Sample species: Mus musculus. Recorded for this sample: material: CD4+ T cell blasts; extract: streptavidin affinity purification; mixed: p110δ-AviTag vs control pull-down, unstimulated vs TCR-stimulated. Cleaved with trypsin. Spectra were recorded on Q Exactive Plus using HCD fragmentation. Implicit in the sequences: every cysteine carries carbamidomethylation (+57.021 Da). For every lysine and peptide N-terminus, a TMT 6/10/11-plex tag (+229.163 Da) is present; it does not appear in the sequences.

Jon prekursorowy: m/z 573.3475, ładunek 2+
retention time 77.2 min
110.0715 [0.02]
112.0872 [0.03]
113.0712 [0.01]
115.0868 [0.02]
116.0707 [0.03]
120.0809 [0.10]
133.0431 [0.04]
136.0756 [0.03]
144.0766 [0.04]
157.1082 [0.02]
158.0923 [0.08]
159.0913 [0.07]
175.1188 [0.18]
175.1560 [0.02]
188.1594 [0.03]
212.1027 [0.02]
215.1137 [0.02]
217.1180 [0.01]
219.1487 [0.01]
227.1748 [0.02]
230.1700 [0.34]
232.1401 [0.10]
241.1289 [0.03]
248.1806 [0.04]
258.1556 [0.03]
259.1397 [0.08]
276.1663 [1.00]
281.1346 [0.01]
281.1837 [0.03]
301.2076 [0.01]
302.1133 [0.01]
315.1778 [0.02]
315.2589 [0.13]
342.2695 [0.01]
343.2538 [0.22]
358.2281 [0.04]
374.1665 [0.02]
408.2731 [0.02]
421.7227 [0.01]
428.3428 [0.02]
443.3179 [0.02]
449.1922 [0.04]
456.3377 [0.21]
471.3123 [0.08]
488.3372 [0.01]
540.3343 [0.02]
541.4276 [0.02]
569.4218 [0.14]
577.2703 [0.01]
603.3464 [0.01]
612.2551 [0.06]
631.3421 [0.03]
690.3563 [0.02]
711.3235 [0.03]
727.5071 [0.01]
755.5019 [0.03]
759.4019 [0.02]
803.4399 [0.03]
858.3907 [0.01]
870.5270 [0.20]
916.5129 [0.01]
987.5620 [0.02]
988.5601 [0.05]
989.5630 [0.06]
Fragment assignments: 175.1188 y(1), 276.1663 y(2), 577.2703 y(4), 690.3563 y(5), 803.4399 y(6), 343.2538 b(1), 456.3377 b(2), 569.4218 b(3), 755.5019 b(4), 870.5270 b(5), 157.1082 y(1)-H2O, 158.0923 y(1)-NH3, 258.1556 y(2)-H2O, 259.1397 y(2)-NH3, 374.1665 y(3)-NH3, 315.2589 a(1), 428.3428 a(2), 541.4276 a(3), 727.5071 a(4), 227.1748 internal-LL, 302.1133 internal-WD, 112.0872 immonium R-NH3, 159.0913 immonium W, 230.1700 cleaved tag
Putative peptide: ILLWDTR [secure, 99%]
PTMs: only the fixed ones | Formula: C51[13C]4H89N12[15N]O13 | Calculated mass: 1144.6807 Da | Error: -0.3 ppm | Explained intensity: 71% | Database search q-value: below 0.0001 | Protein: Methylosome protein WDR77 (Wdr77, Q99J09) | Precursor neutral mass: 1144.680 Da